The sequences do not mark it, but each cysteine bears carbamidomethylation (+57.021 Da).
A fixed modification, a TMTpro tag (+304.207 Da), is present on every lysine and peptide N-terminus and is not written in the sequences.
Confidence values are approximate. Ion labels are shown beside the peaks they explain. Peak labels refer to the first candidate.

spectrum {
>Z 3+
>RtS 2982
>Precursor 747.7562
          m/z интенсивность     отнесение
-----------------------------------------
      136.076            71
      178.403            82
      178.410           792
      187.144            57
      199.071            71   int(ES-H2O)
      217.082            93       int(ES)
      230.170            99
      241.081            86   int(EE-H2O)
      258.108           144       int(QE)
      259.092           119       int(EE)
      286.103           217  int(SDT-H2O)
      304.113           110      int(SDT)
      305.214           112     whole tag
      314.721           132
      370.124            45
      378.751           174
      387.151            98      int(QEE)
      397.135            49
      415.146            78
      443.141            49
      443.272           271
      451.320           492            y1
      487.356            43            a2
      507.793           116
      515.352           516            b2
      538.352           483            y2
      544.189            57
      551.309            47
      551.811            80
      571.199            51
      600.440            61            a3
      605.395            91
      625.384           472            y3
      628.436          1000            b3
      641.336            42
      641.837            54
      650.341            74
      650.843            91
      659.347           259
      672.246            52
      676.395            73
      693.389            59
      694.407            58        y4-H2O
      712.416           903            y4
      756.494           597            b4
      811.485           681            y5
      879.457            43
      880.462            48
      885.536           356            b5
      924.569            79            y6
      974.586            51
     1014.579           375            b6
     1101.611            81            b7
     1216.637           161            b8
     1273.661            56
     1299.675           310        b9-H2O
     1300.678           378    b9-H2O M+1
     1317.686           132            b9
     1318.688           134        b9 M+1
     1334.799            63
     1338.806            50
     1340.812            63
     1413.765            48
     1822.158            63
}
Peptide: PLIQEESDTIVSSSK (confidence 0.99)
Mods: only the fixed ones
Elemental formula: C85[13C]14H167N19[15N]4O34
Mass error: +3.2 ppm
Explained intensity: 70%
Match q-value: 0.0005
Protein's organism: Homo sapiens
Neutral mass: 2240.247 Da
Residues whose order the peaks leave open: P1-L2

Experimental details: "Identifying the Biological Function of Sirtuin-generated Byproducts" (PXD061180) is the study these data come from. organism=Homo sapiens. Sample details: strain: HCT116; material: cell lysate; extract: soluble fraction after 48-58 °C heat gradient; multiplexed treatments: water control, O-acetyl-ADP-ribose, ADP-ribose, nicotinamide, NAD, AMP (1 mM each). The enzyme used for digestion was trypsin. The peptide ions were fragmented by HCD; the mass spectrometer was Orbitrap Fusion Lumos.